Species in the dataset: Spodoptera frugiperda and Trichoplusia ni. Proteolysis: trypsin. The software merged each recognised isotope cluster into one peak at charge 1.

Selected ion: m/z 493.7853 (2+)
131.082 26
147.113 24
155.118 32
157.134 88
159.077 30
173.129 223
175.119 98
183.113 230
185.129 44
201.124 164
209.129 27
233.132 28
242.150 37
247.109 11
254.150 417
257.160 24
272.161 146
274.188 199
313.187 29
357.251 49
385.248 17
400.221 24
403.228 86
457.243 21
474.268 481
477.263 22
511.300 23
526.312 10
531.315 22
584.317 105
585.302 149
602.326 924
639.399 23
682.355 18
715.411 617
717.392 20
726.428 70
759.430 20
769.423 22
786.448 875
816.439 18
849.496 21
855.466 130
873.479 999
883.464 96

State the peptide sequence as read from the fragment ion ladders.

The precursor ion at m/z 493.7853 carries charge 2+, so its neutral mass is 985.556 Da.

With water plus a proton (19.018) as the starting point, the y ladder from the C-terminus reads:
y1 175.119: +156.101 = R
y2 274.188: +99.069 = V
y3 403.228: +129.040 = E
y4 474.268: +71.040 = A
y5 602.326: +128.058 = Q
y6 715.411: +113.085 = L/I
y7 786.448: +71.037 = A
y8 873.479: +87.031 = S
Subtracting the last y ion from MH+: 113.08 = L/I

Stepping through the b ions from the N-terminus, beginning from a proton (1.007):
b2 201.124: +200.117 = tentatively L/I + S, or T + V, order unknown
b3 272.161: +71.037 = A
b4 385.248: +113.087 = L/I

Calculated mass 985.556 Da; matched peptide LSALQAEVR. The steps do not tell L from I, so the letters chosen there are not shown by the ladders.

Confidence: 0.99
Labelled peaks: 131.082 is int(SA-CO), 157.134 is int(AL-CO), 159.077 is int(SA), 173.129 is a2, 175.119 is y1, 183.113 is b2-H2O, 185.129 is int(AL), 201.124 is b2, 242.150 is int(LQ), 254.150 is b3-H2O, 257.160 is y2-NH3, 272.161 is b3, 274.188 is y2, 313.187 is int(ALQ), 357.251 is a4, 385.248 is b4, 400.221 is int(SALQ), 403.228 is y3, 457.243 is y4-NH3, 474.268 is y4, 584.317 is y5-H2O, 585.302 is y5-NH3, 602.326 is y5, 715.411 is y6, 769.423 is y7-NH3, 786.448 is y7, 855.466 is y8-H2O, 873.479 is y8